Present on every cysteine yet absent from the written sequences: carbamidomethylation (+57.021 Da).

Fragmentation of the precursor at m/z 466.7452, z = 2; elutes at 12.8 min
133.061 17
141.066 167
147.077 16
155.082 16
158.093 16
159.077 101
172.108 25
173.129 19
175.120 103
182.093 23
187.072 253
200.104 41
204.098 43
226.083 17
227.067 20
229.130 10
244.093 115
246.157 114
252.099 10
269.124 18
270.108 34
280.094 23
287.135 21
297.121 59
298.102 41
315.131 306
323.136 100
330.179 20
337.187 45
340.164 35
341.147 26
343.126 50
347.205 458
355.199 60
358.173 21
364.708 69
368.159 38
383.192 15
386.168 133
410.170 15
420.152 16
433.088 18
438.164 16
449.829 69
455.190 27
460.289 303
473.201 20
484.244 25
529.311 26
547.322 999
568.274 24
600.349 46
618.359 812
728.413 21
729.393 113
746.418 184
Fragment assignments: 158.093 y1-NH3; 159.077 a2; 172.108 internal QA-CO; 175.120 y1; 187.072 b2; 200.104 internal QA; 229.130 y2-NH3; 244.093 internal DQ; 246.157 y2; 287.135 a3; 297.121 b3-H2O; 298.102 b3-NH3; 315.131 b3; 330.179 y3-NH3; 347.205 y3; 358.173 a4; 364.708 y7-H2O^2+; 368.159 b4-H2O; 386.168 b4; 455.190 b5-H2O; 460.289 y4; 473.201 b5; 529.311 y5-H2O; 547.322 y5; 568.274 b6-H2O; 600.349 y6-H2O; 618.359 y6; 728.413 y7-H2O; 729.393 y7-NH3; 746.418 y7
What it could be:
  ADQASITAR | 99%
Calculated monoisotopic mass: 931.4723 Da
Intensity explained: 83%
Bond coverage: 7 of 8
Observed mass: 931.476 Da

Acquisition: Species sampled: Homo sapiens. Fragmentation used: HCD.